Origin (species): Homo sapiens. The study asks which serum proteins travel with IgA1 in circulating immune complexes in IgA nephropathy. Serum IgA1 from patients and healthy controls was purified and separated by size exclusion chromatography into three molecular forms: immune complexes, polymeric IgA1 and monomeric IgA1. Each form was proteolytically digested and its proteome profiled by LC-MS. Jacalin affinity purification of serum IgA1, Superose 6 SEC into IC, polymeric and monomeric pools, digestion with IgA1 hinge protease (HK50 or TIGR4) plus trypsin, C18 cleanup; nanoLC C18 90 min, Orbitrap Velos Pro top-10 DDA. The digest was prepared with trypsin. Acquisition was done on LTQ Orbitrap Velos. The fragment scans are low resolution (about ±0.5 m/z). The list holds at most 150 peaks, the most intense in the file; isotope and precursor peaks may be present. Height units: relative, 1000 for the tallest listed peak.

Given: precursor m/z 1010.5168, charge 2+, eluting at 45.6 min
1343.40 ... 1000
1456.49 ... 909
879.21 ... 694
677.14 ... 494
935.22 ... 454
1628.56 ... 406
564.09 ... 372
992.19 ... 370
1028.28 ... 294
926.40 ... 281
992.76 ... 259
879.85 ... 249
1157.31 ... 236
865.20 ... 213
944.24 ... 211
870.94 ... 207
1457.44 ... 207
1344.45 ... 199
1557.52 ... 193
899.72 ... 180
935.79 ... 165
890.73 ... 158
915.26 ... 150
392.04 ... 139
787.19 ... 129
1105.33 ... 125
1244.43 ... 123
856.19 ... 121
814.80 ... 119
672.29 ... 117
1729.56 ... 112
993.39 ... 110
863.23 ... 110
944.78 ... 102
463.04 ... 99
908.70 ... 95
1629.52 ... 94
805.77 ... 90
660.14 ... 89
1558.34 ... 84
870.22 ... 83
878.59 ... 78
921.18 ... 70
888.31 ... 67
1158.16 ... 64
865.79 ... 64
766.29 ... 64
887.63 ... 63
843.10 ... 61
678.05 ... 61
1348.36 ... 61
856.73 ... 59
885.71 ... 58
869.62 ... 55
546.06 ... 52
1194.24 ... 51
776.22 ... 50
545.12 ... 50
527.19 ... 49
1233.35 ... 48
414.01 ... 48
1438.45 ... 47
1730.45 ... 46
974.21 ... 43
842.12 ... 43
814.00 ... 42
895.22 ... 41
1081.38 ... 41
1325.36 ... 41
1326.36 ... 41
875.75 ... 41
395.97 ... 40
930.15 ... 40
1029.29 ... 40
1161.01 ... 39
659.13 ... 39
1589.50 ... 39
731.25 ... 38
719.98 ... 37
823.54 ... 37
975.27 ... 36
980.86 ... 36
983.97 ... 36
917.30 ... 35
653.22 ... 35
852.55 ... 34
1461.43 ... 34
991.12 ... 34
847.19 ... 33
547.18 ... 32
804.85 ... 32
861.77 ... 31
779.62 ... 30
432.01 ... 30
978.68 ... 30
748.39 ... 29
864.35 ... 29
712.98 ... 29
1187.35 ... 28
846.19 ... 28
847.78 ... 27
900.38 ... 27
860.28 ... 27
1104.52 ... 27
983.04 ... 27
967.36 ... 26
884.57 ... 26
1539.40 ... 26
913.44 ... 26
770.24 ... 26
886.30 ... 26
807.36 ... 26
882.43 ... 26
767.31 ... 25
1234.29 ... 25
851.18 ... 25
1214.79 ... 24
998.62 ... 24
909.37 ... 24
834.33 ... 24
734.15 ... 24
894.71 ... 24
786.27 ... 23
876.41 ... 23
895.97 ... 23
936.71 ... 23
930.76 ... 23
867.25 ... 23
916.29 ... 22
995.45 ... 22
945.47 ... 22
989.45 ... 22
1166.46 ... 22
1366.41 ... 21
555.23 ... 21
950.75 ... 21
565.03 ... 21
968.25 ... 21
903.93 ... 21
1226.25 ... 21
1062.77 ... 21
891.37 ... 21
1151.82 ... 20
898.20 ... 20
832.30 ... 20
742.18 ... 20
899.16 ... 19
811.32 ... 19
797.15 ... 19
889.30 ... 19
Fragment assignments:
- 392.04: y4+
- 463.04: y5+
- 546.06: y6-H2O+
- 564.09: y6+
- 565.03: y6+ iso1
- 659.13: y7-H2O+
- 660.14: y7-NH3+
- 672.29: b12++ or b6+
- 677.14: y7+
- 678.05: y7+ iso1
- 776.22: y8+
- 787.19: b7+
- 814.80: b15++
- 846.19: y9-NH3+
- 863.23: y9+
- 864.35: y9+ iso1
- 865.20: b16++
- 870.22: y17-H2O++
- 879.21: y17++
- 898.20: b8-NH3+
- 908.70: b17++
- 915.26: b8+
- 916.29: b8+ iso1
- 935.22: b18-H2O++
- 944.24: b18++
- 974.21: y10-H2O+
- 992.19: y10+
- 1028.28: b9+
- 1029.29: b9+ iso1
- 1105.33: y11+
- 1157.31: b10+
- 1158.16: b10+ iso1
- 1233.35: y12+
- 1234.29: y12+ iso1
- 1244.43: b11+
- 1325.36: b12-H2O+
- 1343.40: b12+
- 1344.45: b12+ iso1
- 1348.36: y13+
- 1438.45: b13-H2O+
- 1456.49: b13+
- 1457.44: b13+ iso1
- 1461.43: y14+
- 1557.52: b14+
- 1558.34: b14+ iso1
- 1628.56: b15+
- 1629.52: b15+ iso1
- 1729.56: b16+
- 1730.45: b16+ iso1
Call: FDPAKLDQIESVITATSAN (confidence 0.99)
Modifications: none | Calculated monoisotopic mass: 2019.0161 Da | Matched intensity: 64% | Backbone bonds with an ion: 15 of 18 | From protein: Inter-alpha-trypsin inhibitor heavy chain H2 (ITIH2, P19823) | Measured neutral mass: 2019.019 Da | Cleavage: one end was not made by the enzyme